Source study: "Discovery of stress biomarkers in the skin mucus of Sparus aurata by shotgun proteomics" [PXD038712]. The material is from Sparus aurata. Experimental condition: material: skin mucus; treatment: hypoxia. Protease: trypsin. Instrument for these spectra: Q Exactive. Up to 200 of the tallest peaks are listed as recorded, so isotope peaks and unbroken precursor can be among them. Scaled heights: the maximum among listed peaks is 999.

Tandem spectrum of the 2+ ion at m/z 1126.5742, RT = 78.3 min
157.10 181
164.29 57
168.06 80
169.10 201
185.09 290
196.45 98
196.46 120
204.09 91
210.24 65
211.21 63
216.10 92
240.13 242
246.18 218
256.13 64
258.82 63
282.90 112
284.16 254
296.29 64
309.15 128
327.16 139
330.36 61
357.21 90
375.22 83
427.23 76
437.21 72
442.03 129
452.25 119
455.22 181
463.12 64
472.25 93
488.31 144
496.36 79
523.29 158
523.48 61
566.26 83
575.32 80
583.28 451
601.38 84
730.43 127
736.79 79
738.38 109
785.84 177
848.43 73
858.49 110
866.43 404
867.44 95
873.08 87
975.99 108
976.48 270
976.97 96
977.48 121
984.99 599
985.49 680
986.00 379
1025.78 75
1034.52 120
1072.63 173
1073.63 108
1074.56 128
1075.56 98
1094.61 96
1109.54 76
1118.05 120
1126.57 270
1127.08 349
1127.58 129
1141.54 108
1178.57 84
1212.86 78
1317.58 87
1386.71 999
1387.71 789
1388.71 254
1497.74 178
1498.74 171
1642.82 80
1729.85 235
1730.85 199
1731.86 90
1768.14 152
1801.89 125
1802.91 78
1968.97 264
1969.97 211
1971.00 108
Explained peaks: y2 +VK (246.18), y3 +E (375.22), y4 +I (488.31), y5 +L (601.38), y6 +E (730.43), y7 +Q (858.49), y9 +SE (1074.56), y12 +PSQ (1386.71), y14 +QQ (1642.82), y15 +S (1729.85), y18 +PAA (1968.97), y18++ (984.99), y19++ +V (1034.52), b2 +SP (185.09), b3 +V (284.16), b5 +PA (452.25), b6 +A (523.29), b8 +SQ (738.38), b9 +Q (866.43), b12 +PSQ (1178.57), y3-H2O (357.21), y13-NH3 (1497.74), y18-H2O++ (975.99), y18-NH3++ (976.48), b9-H2O (848.43), a2 (157.10), parent-NH3++ (1118.05), parent++ (1126.57), int PA (169.10), int SQ (216.10), int PAA (240.13), int PAAS (327.16), int PAASQ (455.22), int PAASQQ (583.28), b9 isotope (867.44), y18++ isotope (985.49), y18++ 2nd isotope (986.00), y9 isotope (1075.56), parent++ isotope (1127.08), parent++ 2nd isotope (1127.58), y12 isotope (1387.71), y12 2nd isotope (1388.71), y13-NH3 isotope (1498.74), y15 isotope (1730.85), y15 2nd isotope (1731.86), y18 isotope (1969.97)
Possible peptides:
1. SPVPAASQQPSQSEQELIEVK	99%
Calculated monoisotopic mass: 2251.1332 Da | Error: +0.3 ppm | Share of listed intensity explained: 75% | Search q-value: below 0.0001 | Protein: Translocated promoter region, nuclear basket protein (TPR, A0A671VJL2) | Protein positions: 884-904 | Precursor neutral mass: 2251.134 Da | Residues whose order the peaks leave open: S1-P2, P4-A5, P10-Q12, S13-E14, V20-K21